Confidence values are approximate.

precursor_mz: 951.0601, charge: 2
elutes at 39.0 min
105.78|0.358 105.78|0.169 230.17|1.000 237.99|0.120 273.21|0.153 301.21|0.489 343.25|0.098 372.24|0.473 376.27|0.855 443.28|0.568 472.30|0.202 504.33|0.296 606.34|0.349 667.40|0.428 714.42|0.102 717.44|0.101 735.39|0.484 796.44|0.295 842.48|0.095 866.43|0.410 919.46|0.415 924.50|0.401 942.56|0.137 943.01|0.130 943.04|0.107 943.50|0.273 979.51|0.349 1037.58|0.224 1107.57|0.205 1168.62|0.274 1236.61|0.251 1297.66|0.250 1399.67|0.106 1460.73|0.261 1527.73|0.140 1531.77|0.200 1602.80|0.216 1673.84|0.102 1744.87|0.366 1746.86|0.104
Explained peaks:
230.17 → tag ion
343.25 → b(1)
376.27 → y(1)
472.30 → b(2)
714.42 → b(4)
717.44 → y(4)
842.48 → b(5)
Candidates, best first:
1. [TMT6plex]-LEIEQTGALNQVK[TMT6plex]: 90%
Modifications: a TMT 6/10/11-plex tag on the N-terminus and a TMT 6/10/11-plex tag on K13; Formula: C78[13C]8H147N19[15N]2O26; Monoisotopic mass: 1900.1035 Da; Mass error: +1.1 ppm; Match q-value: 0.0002; Precursor neutral mass: 1900.106 Da
Likely co-fragmented peptide: [TMT6plex]-AAAYEMIQEYQK[TMT6plex], 2+, precursor 952.01. Ions: b(2) 372.24, b(3) 443.28, y(2) 504.33, b(4) 606.34, y(3) 667.40, b(5) 735.39, y(4) 796.44, b(6) 866.43, y(5) 924.50, b(7) 979.51, y(6) 1037.58, b(8) 1107.57, y(7) 1168.62, b(9) 1236.61, y(8) 1297.66, b(10) 1399.67, y(9) 1460.73, b(11) 1527.73, y(10) 1531.77, y(11) 1602.80

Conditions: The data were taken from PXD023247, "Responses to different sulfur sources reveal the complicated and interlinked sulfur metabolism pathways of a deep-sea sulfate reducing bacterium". Sample source (organism): Oceanidesulfovibrio marinus. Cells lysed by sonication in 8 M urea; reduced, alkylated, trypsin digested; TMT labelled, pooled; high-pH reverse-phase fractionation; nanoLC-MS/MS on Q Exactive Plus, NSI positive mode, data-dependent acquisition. Conditions of this sample: run type: fraction series; strain: CS1; material: cells. Digestion enzyme: trypsin. The instrument was Q Exactive Plus, and the fragmentation method was HCD.